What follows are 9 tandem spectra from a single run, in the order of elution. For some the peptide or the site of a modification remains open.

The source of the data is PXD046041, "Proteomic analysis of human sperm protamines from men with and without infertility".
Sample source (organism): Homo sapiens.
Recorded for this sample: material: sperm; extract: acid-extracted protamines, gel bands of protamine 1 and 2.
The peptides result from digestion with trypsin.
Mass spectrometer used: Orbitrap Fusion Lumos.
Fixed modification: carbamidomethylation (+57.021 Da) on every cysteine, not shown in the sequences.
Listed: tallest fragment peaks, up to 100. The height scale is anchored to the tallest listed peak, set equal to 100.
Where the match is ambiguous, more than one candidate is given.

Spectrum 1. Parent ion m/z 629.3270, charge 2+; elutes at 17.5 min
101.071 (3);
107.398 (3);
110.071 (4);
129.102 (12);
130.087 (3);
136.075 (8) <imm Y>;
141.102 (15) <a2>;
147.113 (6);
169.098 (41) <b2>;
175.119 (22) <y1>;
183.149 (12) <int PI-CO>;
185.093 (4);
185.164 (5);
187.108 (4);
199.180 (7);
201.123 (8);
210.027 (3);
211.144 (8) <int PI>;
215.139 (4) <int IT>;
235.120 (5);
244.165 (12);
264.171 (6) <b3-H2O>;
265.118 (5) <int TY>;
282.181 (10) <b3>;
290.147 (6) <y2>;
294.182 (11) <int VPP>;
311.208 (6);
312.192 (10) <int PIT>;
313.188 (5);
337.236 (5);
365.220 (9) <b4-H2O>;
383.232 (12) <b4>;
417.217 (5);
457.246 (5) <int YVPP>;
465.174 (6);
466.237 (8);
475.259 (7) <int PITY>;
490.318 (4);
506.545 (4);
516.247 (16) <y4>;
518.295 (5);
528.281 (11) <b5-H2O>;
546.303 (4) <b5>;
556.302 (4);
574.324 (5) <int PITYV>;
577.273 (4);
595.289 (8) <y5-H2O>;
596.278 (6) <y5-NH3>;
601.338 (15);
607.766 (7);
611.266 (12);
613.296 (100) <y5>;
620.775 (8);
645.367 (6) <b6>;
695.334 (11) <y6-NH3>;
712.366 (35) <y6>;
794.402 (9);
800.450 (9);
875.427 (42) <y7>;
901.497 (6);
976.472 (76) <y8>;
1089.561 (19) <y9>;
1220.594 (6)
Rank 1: APITYVPPEDR (confidence 0.99)
Molecular formula: C57H88N14O18
Intensity explained: 72%
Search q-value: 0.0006

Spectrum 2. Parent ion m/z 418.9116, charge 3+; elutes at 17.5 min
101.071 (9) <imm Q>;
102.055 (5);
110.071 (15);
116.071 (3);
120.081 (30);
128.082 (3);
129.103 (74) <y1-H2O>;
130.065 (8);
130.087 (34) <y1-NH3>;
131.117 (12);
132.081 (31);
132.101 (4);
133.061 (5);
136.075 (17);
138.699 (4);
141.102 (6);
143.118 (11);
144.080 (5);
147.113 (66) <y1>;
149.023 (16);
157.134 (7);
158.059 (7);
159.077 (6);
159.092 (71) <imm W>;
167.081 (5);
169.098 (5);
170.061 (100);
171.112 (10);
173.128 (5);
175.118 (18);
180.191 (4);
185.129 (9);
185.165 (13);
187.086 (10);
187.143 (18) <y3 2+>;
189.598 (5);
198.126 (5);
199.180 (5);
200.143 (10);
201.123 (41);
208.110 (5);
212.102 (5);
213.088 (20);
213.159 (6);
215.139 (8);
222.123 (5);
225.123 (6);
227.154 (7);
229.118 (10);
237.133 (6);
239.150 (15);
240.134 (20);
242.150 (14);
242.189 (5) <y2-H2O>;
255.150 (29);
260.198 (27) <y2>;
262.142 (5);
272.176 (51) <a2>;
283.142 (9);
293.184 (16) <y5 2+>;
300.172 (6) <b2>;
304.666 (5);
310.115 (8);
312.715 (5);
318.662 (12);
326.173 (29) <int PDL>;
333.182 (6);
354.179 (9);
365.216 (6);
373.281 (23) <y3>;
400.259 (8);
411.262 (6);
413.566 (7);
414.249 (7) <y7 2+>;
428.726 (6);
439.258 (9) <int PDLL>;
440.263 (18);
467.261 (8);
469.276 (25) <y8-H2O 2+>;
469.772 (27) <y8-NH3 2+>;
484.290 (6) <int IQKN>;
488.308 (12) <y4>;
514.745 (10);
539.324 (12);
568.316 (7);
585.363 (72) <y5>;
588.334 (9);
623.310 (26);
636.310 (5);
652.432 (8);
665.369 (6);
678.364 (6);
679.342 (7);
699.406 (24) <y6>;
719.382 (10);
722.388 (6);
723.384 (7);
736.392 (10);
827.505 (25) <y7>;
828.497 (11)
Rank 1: WIQKNPDLLK (confidence 0.99)
Molecular formula: C59H95N15O15
Intensity explained: 43%
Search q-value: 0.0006

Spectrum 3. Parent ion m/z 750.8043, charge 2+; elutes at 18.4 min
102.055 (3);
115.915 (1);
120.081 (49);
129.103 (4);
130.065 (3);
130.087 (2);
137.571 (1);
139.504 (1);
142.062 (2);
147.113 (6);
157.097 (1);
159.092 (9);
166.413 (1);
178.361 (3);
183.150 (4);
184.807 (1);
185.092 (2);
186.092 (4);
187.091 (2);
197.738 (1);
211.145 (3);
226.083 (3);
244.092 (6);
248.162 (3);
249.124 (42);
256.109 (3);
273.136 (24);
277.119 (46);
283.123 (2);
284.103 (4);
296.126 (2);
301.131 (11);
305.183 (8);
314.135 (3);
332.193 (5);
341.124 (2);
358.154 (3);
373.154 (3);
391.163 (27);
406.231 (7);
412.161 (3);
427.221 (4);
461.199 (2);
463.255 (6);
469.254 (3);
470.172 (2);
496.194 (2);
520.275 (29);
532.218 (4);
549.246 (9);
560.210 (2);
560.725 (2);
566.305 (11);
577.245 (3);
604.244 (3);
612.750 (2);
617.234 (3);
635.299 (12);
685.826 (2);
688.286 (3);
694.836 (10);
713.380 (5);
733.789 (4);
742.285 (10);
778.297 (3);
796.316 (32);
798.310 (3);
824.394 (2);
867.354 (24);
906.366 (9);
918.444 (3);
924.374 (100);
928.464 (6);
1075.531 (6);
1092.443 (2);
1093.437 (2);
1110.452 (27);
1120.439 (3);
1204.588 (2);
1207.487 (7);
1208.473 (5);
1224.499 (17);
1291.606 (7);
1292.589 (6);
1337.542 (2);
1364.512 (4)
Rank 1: not identified
A peptide near this m/z would explain some peaks: LPSEFSQFPHGQK [z=2] - y1 147.113, b2 211.145, y3 332.193, b4 427.221, y4 469.254, y5 566.305, y8 928.464, y9 1075.531, y11 1291.606

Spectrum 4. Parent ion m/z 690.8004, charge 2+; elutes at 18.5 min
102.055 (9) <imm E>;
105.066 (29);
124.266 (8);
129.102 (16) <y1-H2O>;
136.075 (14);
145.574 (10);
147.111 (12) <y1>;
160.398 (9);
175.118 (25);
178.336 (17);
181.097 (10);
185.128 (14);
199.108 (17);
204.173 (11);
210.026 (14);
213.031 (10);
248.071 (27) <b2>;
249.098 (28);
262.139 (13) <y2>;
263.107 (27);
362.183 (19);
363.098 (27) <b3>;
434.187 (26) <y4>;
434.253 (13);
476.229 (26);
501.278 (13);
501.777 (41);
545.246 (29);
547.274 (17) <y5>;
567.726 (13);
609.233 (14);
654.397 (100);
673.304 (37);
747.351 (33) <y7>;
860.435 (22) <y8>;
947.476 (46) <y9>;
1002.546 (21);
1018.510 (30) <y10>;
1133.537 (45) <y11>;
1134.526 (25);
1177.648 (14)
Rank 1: SCDASLAELGDDK (confidence 0.99)
Molecular formula: C54H89N15O25S
Intensity explained: 35%
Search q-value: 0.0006

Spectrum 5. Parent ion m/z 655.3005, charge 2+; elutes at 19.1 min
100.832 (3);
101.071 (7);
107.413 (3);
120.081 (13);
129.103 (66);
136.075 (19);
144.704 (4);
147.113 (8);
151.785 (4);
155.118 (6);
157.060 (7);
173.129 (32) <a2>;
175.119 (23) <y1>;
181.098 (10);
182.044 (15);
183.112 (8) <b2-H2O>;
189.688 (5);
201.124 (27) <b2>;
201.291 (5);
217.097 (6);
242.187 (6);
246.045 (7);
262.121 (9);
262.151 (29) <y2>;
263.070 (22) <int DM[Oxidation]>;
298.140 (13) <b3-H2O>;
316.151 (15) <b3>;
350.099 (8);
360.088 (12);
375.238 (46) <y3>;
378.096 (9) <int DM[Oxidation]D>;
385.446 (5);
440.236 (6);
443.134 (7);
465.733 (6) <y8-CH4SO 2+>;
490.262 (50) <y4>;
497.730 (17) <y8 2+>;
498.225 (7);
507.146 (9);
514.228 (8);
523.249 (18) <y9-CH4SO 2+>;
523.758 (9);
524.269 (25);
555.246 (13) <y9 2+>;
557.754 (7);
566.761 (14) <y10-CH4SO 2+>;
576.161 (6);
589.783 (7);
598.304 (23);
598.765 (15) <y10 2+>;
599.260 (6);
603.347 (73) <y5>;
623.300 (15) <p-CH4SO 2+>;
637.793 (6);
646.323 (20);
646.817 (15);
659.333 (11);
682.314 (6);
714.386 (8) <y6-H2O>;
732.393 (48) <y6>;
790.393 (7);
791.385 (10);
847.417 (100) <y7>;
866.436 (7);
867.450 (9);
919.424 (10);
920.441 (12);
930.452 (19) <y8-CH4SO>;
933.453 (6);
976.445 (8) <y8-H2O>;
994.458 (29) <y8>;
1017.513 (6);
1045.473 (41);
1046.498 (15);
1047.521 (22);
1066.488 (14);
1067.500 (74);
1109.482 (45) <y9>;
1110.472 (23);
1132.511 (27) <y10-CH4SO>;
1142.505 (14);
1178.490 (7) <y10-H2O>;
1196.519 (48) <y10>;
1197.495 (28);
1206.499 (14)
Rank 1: LSDM[Oxidation]DELDLSR (confidence 0.99)
Molecular formula: C52H88N14O23S
Intensity explained: 52%
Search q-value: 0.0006

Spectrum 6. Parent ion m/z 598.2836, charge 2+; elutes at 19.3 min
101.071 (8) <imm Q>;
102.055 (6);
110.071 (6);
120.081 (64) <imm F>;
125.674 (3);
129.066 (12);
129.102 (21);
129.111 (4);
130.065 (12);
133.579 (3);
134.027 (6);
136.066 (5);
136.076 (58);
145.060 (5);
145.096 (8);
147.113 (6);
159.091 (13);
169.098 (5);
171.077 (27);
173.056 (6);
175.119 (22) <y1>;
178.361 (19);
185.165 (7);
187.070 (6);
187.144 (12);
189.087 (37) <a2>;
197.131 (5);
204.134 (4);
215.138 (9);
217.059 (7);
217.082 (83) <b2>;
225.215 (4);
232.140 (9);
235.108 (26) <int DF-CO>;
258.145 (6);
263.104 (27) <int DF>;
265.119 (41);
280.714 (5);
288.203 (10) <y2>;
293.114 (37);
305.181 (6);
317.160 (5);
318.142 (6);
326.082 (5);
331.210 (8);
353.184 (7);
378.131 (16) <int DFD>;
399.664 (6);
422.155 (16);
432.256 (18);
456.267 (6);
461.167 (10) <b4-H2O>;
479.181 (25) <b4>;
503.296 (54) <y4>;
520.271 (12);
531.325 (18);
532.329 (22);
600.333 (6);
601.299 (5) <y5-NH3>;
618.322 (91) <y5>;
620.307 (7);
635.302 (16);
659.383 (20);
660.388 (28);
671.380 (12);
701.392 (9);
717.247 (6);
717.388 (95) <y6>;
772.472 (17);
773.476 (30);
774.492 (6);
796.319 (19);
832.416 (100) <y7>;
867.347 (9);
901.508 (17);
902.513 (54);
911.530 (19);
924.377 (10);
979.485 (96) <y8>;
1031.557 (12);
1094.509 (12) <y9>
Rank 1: TDFDVDSQIR (confidence 0.99)
Molecular formula: C50H78N14O20
Intensity explained: 49%
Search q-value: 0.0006
Further peaks fit a co-eluting peptide: YEELQVTVGR [z=2] - y2 232.140, b2 293.114, y3 331.210, b3 422.155, y4 432.256, y5 531.325, y6 659.383, y7 772.472, y8 901.508

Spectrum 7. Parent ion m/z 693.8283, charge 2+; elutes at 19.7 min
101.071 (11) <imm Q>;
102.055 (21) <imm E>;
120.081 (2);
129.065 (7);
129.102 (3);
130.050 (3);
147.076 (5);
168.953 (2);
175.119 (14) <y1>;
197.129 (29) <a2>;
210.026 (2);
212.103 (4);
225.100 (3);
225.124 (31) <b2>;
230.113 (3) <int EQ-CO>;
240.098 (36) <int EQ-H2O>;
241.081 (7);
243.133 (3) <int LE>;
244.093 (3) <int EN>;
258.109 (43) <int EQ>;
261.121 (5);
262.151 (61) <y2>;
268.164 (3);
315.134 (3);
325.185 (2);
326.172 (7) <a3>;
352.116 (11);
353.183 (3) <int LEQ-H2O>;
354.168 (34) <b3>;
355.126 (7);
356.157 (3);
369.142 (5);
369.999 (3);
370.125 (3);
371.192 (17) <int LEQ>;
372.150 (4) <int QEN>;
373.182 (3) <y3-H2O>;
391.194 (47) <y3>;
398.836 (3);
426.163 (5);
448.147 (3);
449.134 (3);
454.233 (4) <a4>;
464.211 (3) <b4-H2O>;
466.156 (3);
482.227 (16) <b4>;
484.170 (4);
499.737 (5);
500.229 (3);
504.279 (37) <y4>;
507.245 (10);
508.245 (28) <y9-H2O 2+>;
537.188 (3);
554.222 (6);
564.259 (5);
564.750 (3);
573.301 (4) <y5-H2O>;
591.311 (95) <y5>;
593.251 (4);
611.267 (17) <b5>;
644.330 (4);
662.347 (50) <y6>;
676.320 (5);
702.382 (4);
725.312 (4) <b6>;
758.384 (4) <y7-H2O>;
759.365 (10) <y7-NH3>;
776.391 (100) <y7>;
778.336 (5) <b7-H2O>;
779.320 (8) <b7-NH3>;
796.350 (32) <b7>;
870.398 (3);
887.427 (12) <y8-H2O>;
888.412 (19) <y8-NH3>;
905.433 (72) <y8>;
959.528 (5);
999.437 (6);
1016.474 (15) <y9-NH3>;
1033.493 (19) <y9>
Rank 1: [Gln->pyro-Glu]-QLEQENASLESR (confidence 0.99)
Molecular formula: C56H91N17O24
Intensity explained: 84%
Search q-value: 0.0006

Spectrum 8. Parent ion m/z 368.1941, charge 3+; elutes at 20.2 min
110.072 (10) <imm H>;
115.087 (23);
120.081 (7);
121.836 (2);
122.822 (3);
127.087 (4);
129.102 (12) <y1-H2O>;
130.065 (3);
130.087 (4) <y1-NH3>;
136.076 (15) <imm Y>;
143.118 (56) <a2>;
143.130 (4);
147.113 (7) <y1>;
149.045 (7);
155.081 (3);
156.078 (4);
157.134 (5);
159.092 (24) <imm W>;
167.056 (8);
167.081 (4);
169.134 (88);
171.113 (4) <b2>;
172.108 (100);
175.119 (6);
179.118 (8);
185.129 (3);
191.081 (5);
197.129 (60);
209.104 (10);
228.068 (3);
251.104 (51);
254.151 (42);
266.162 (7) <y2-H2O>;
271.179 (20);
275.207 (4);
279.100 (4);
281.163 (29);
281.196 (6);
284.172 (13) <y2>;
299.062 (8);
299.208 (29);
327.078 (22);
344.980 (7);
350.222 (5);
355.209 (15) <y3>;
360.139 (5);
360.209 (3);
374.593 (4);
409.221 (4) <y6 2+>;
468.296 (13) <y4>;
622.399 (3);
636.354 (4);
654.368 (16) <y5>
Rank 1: GIDYWLAHK (confidence 0.99)
Molecular formula: C53H75N13O13
Intensity explained: 25%
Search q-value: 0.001

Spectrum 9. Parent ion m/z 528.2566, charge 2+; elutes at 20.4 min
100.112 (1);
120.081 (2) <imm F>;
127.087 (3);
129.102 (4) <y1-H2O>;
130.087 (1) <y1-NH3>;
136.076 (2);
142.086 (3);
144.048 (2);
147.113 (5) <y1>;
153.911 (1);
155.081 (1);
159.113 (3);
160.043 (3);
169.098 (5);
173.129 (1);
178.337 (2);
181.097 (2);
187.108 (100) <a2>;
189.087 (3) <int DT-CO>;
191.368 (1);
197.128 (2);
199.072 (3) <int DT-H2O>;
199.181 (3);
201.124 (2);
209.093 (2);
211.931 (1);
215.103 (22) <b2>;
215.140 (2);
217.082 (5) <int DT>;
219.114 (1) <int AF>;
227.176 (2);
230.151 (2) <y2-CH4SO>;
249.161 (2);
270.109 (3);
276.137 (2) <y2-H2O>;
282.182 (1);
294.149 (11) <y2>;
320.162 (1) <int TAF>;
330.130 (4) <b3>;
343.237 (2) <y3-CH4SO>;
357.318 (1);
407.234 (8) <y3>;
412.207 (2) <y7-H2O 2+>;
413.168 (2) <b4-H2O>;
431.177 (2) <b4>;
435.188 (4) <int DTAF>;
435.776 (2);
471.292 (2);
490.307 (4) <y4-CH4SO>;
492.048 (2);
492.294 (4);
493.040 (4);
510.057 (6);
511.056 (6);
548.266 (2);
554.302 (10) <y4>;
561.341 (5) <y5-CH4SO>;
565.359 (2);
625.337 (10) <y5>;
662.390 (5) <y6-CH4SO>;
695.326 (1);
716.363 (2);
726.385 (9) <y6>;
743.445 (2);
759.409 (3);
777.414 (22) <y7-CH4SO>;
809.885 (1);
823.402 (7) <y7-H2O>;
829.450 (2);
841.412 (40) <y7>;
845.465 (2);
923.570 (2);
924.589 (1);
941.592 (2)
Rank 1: DVDTAFLM[Oxidation]K (confidence 0.99)
Molecular formula: C46H74N10O16S
Intensity explained: 75%
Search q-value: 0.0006